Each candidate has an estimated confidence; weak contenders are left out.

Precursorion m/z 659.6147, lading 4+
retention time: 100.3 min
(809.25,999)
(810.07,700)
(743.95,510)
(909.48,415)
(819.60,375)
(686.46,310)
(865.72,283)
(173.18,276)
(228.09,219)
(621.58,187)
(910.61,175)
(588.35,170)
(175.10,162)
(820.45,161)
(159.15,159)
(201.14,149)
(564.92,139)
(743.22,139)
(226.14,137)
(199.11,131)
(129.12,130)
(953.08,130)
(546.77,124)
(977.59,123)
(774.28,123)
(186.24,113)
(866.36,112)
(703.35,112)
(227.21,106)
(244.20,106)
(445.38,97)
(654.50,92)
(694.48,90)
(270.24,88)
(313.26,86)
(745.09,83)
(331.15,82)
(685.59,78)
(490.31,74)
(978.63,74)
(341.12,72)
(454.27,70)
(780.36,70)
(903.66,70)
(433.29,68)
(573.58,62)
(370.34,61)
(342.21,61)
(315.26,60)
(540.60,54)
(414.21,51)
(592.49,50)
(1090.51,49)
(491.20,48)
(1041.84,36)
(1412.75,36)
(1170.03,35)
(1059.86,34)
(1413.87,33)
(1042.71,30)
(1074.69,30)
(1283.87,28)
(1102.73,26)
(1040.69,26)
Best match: VTNVGSLLLTPQENESLFTFLGKK [probable]
Monoisotopic mass: 2634.4269 Da; Precursor mass error: +1.1 ppm; Matched intensity: 16%; Bond coverage: 8 of 23; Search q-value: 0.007; Neutral mass: 2634.430 Da; Residues whose order the peaks leave open: V1-T2, N3-V4, G5-T10, P11-Q12, N14-E15, S16-T19, L21-K24
Labelled peaks:
129.12,y(1)-H2O+
173.18,a(2)+
201.14,b(2)+
414.21,b(4)+
445.38,y(4)+
454.27,b(5)-NH3+
546.77,y(14)+++
592.49,y(5)+
819.60,y(14)++
1040.69,y(9)+
1102.73,y(20)-H2O++
1283.87,y(11)+
1412.75,y(12)+
1413.87,y(12)+ isotope

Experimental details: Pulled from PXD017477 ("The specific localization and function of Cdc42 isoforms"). Organism: Homo sapiens. Experimental condition: strain: HEK; material: cell lysate; extract: GFP-Trap immunoprecipitation, on-bead trypsin/LysC digest; time: 2 days after transfection. Digestion of the proteins employed trypsin. The instrument was Orbitrap Fusion, and the fragmentation method was HCD. Fragment tolerance: 0.5 m/z.